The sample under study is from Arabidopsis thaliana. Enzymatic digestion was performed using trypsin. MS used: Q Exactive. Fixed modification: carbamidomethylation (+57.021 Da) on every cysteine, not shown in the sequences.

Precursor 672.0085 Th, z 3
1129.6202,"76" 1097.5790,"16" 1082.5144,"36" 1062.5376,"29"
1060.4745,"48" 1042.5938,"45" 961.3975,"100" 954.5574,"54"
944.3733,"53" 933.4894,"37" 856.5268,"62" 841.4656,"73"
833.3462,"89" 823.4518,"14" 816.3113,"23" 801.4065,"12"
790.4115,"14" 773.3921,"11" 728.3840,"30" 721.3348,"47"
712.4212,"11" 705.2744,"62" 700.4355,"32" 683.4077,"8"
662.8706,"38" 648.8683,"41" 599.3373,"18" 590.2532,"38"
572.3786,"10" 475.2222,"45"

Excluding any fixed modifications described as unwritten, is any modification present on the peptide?
No, none to report.

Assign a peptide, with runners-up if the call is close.
LEKEVEILVQQDDGGGER
Posterior probability: 99%
Alternatives: n/a

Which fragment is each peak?
961.3975: y9, 833.3462: y8, 841.4656: b7, 705.2744: y7, 954.5574: b8, 944.3733: y9-17, 1060.4745: y10, 475.2222: y5, 590.2532: y6, 728.3840: b6, 816.3113: y8-17, 599.3373: b5, 790.4115: b14-17(2+), 823.4518: b7-18

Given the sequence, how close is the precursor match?
Using the theoretical m/z of 672.0078, one obtains an error of +1.1 ppm.

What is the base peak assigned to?
The ion observed at m/z 961.3975 is y9. It represents the last 9 residues (QQDDGGGER), charge 1+.

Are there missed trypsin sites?
The chain stayed uncut after K3, which makes 1.

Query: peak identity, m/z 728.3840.
m/z 728.3840 is identified as b6, representing the first 6 residues (LEKEVE), charge 1+.